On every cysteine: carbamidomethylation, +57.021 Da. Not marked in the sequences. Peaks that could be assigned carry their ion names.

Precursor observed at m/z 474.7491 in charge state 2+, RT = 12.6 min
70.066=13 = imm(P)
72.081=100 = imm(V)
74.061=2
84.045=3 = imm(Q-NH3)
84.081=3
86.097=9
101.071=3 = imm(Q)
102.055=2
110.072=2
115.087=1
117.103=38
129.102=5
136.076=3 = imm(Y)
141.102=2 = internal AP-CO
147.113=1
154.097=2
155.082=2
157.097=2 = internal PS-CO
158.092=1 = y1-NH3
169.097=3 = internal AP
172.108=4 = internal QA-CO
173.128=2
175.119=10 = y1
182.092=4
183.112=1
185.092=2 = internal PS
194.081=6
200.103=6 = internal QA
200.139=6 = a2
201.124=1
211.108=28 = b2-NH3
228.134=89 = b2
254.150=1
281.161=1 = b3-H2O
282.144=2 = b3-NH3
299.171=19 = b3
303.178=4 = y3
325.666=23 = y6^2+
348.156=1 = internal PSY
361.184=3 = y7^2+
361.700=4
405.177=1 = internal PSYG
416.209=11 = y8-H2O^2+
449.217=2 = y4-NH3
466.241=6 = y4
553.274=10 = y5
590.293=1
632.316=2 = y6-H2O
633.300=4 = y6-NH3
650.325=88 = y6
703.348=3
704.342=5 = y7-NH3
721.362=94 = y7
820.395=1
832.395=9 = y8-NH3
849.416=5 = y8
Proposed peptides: {"VQAPSYGAR": "99%"}
Modifications: none
Molecular formula: C41H65N13O13
Calculated monoisotopic mass: 947.4825 Da
Backbone bonds with an ion: 7 of 8
From protein: Keratin, type I cytoskeletal 18 (KRT18, P05783)
Species: Homo sapiens
Precursor neutral mass: 947.484 Da
Residues the ladder does not order: G7-A8

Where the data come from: Sample: Homo sapiens. Experimental condition: run type: fraction series; strain: Hep3B; material: cells; health: hepatocellular carcinoma; method: Q Exactive, data-dependent LC-MS/MS; fraction: fraction 21. The technique used to fragment the peptides was HCD.